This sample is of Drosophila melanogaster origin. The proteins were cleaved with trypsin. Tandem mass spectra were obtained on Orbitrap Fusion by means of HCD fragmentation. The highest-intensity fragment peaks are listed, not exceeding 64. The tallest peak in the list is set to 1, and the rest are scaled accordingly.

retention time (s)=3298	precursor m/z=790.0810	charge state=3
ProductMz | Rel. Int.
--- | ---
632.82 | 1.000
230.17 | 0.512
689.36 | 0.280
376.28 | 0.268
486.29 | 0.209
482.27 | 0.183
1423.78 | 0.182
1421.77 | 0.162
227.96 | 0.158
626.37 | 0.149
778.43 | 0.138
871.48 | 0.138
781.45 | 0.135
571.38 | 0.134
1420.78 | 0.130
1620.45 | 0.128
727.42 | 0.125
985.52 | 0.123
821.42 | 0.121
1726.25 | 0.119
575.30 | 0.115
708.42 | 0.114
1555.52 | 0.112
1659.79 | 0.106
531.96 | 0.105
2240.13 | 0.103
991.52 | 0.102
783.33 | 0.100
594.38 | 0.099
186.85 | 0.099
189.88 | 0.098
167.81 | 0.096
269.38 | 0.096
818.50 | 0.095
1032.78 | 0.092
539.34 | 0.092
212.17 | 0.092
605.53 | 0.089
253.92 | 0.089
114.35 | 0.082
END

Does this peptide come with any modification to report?
Yes: a TMT 6/10/11-plex tag on the N-terminus, carbamidomethylation on C1, a TMT 6/10/11-plex tag on K2 and a TMT 6/10/11-plex tag on K14.

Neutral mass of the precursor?
The value is 2367.221 Da, the product of (m/z − 1.00728) and 3.

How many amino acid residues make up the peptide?
14 residues.

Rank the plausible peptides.
1) [+229.1629]-C[+57.0215]K[+229.1629]TDEGDLYTTSYK[+229.1629], 99%

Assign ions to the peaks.
230.17: cleaved tag, 376.28: y1, 482.27: b4²⁺, 539.34: y2, 575.30: b6²⁺, 626.37: y3, 632.82: b7²⁺, 689.36: b8²⁺, 727.42: y4, 821.42: b10²⁺, 991.52: y6

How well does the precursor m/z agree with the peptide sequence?
Computed m/z 790.0818, giving -1.1 ppm error.

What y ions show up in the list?
y1, y2, y3, y4 and y6.

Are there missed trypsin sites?
Yes, 1; the enzyme did not cut after K2.